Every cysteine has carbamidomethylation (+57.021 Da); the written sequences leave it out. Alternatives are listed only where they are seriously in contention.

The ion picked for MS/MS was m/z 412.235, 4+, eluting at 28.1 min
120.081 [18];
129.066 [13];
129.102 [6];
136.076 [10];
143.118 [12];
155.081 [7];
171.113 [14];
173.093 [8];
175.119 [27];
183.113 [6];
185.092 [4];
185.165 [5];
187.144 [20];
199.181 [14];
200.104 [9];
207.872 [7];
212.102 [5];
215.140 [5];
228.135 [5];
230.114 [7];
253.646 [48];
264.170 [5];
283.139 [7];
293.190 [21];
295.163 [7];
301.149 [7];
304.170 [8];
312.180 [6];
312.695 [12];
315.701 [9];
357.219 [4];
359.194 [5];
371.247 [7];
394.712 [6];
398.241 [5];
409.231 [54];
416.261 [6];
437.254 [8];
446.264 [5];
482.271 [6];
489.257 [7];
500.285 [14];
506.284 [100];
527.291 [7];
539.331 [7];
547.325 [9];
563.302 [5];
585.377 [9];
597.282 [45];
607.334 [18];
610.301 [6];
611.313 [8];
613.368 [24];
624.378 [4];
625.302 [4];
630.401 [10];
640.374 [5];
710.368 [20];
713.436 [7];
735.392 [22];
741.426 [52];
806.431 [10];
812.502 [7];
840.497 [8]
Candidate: TLRELQVAGATPPHR, 99%
Mods: none; Formula: C71H120N24O21; Calculated monoisotopic mass: 1644.9060 Da; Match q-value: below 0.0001; Measured neutral mass: 1644.911 Da
Matched peaks:
- 175.119: y1
- 312.180: y2
- 409.231: y3
- 506.284: y4
- 253.646: y4 2+
- 607.334: y5
- 304.170: y5 2+
- 735.392: y7
- 806.431: y8
- 215.140: b2
- 500.285: b4
- 613.368: b5
- 741.426: b6
- 840.497: b7
- 489.257: y4-NH3
- 295.163: y5-H2O 2+
- 359.194: y7-H2O 2+
- 394.712: y8-H2O 2+
- 482.271: b4-H2O
- 187.144: a2
- 585.377: a5
- 713.436: a6
- 812.502: a7
- 129.066: internal AG
- 143.118: internal VA-CO
- 155.081: internal AT-H2O
- 171.113: internal VA
- 173.093: internal AT
- 200.104: internal AGA
- 212.102: internal GAT-H2O
- 228.135: internal QV
- 230.114: internal GAT
- 301.149: internal AGAT
- 527.291: internal RELQ

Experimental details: The sample analysed here came from Burkholderia sp. H5.7(2011). Protein digestion was performed with trypsin. Measured on Q Exactive.